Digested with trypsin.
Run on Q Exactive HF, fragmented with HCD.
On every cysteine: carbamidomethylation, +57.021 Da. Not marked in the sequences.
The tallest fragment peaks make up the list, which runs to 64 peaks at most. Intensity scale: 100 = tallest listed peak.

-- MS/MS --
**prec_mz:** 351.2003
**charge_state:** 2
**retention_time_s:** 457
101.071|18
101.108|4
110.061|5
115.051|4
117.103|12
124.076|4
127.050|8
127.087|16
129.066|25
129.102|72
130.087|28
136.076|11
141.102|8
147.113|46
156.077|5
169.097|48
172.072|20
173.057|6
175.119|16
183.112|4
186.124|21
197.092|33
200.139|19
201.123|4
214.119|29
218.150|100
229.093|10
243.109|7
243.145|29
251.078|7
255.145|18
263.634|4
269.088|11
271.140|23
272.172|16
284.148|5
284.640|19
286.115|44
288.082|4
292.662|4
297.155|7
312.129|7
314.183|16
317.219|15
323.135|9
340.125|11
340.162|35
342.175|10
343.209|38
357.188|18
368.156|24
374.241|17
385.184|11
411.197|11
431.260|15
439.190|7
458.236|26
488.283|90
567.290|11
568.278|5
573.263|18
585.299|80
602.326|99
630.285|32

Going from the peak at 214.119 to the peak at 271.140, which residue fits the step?
gap=57.021; residue=glycine (G); residue mass=57.021

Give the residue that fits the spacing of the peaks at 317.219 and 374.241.
The match is glycine (G): gap 57.022, residue mass 57.021.

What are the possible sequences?
* VNGGGVAK, 99%

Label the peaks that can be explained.
y2: 218.150
y7: 602.326
y6: 488.283
y7-NH3: 585.299
y1-H2O: 129.102
y1: 147.113
internal-NGGG: 286.115
b2-NH3: 197.092
b2: 214.119
a3: 243.145
y1-NH3: 130.087
b5-NH3: 368.156
b3: 271.140
a2: 186.124
internal-NG: 172.072
y2-H2O: 200.139
a5: 357.188
y4: 374.241
y5: 431.260
y3: 317.219
b5: 385.184
internal-NGG: 229.093
internal-GG: 115.051
y2-NH3: 201.123
Imm-K: 101.108

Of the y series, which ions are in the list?
y1, y2, y3, y4, y5, y6 and y7.

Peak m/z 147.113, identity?
m/z 147.113 is due to y1, that is, the last residue (K), charge 1+.

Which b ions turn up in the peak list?
b2, b3 and b5.

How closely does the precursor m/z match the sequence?
Since the calculated m/z is 351.2007, the error works out to -1.1 ppm.